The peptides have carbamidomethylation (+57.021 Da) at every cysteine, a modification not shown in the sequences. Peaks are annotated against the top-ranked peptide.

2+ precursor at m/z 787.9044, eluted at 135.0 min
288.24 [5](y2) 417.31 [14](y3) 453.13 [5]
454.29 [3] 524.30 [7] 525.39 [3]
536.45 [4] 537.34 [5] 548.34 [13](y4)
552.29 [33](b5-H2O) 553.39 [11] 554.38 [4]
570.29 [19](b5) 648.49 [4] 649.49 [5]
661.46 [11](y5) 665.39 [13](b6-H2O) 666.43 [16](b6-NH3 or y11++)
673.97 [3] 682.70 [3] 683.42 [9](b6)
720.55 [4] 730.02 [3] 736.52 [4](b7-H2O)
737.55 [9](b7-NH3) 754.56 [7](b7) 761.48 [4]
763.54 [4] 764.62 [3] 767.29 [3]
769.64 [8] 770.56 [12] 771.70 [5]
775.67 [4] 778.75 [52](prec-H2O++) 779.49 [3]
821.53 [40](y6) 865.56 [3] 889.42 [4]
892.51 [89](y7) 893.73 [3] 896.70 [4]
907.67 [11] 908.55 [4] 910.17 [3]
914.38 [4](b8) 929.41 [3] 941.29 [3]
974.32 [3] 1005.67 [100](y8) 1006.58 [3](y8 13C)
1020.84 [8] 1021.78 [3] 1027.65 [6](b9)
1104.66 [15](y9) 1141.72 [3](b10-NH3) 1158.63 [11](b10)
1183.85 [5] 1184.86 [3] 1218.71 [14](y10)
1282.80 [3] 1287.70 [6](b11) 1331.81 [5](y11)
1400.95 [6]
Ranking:
#1 ENLNVIACLMEIR 99%
Chemical formula: C66H115N19O21S2; Error: -0.9 ppm; Matched intensity: 74%; Bond coverage: 10 of 12; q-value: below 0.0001; Protein: succinate dehydrogenase (sdhB, A0A0H3KFW0); Species: Staphylococcus aureus; Precursor neutral mass: 1573.794 Da; Order not shown by the fragments: E1-N2, I12-R13

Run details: The sample is from Staphylococcus aureus subsp. aureus str. Newman. Sample details: strain: Newman; material: cells; medium: chemically defined medium without methionine; treatment: methionine addition after methionine deprivation; dose: 10 mM methionine; time: 240 min after methionine addition; method: Orbitrap Elite, label-free. Enzyme used for proteolysis: trypsin. Ions fragmented via CID. Fragment m/z values are accurate only to about 0.5.